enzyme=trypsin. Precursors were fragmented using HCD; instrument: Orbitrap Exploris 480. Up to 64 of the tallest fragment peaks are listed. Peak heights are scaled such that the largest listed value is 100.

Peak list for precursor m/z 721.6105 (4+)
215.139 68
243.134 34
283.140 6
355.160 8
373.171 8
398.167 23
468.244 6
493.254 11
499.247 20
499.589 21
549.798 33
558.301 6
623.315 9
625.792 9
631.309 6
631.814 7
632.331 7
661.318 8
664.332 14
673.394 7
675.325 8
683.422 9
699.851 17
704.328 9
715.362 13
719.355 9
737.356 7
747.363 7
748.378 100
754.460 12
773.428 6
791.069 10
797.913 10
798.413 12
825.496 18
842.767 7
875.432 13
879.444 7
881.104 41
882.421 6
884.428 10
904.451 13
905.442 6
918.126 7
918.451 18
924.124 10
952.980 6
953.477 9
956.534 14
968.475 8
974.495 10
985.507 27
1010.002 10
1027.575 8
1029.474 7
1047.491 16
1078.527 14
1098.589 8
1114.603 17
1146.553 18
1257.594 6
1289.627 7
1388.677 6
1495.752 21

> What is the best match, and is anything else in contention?
LEN[Deamidated]GVTIHNFYVPAGGDIPDREQNVK
Conf.: good
Alternatives: none close

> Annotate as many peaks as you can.
y6 (773.43); y8 (985.51); y8++ (493.25); y9 (1098.59); y9++ (549.80); y12++ (664.33); y13++ (699.85); y14 (1495.75); y14++ (748.38); y15++ (797.91); y16++ (879.44); y17++ (952.98); y18++ (1010.00); y19++ (1078.53); y19+++ (719.36); y23+++ (842.77); y24+++ (881.10); y25+++ (924.12); b2 (243.13); b11 (1289.63); b12 (1388.68); y8-NH3 (968.48); b17-H2O++ (884.43); b20-NH3++ (1047.49); a2 (215.14); int PAGG (283.14); int N[Deamidated]GVT (373.17); int PAGGD (398.17); y15++ M+1 (798.41); y17++ M+1 (953.48)

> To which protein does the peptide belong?
Exodeoxyribonuclease III Xth (Pden_2372, A1B4L8), residues 96 to 121.